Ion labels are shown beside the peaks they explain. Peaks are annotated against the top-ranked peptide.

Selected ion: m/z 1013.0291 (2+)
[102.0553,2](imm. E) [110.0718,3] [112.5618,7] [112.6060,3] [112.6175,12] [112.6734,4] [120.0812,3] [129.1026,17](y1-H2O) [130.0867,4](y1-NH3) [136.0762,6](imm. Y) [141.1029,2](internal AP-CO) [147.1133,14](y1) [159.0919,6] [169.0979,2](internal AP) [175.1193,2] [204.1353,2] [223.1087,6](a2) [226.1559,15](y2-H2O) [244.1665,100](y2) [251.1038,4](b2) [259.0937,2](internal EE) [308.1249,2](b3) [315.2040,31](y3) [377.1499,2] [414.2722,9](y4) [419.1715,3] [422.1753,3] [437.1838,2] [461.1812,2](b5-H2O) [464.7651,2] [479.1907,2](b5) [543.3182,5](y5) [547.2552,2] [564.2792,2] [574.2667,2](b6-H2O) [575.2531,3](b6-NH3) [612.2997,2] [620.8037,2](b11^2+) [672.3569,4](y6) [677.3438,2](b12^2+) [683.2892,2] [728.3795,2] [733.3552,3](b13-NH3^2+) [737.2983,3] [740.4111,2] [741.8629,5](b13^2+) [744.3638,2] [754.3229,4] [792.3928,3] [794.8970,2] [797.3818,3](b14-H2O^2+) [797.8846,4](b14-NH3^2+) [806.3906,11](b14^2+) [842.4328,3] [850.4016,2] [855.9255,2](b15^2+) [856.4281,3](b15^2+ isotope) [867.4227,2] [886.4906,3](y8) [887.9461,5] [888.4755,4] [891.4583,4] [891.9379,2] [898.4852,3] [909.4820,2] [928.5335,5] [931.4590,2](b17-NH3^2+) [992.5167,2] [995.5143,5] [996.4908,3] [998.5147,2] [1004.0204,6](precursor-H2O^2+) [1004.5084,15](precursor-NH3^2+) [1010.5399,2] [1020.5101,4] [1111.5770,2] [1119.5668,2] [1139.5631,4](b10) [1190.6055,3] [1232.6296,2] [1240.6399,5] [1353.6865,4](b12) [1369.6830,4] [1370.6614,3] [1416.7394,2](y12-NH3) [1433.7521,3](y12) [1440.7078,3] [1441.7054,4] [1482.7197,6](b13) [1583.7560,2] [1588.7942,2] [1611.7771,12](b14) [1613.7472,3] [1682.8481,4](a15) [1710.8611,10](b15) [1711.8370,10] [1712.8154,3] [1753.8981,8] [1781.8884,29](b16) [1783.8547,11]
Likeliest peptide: SYGNGIYLRDTIEEVAPK
Certainty: 0.99
Mods: none | Formula: C90H141N23O30 | Calculated mass: 2024.0215 Da | Mass error: +10.9 ppm | Share of listed intensity explained: 65% | Bonds covered: 12 of 17 | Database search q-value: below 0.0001 | Protein match: Tryptophan--tRNA ligase (trpS, Q72FS1) | Location: 201-218 | Species: Nitratidesulfovibrio vulgaris | Measured neutral mass: 2024.044 Da

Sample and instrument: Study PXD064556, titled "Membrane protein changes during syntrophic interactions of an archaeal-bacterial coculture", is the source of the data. The study covers Nitratidesulfovibrio vulgaris str. Hildenborough and Methanococcus maripaludis S2. Experimental condition: material: whole cells; medium: CCMA medium, anaerobic, 37 °C; time: stationary phase. The protease here was trypsin. Mass spectrometer: Orbitrap Exploris 480. Fragmentation method: HCD.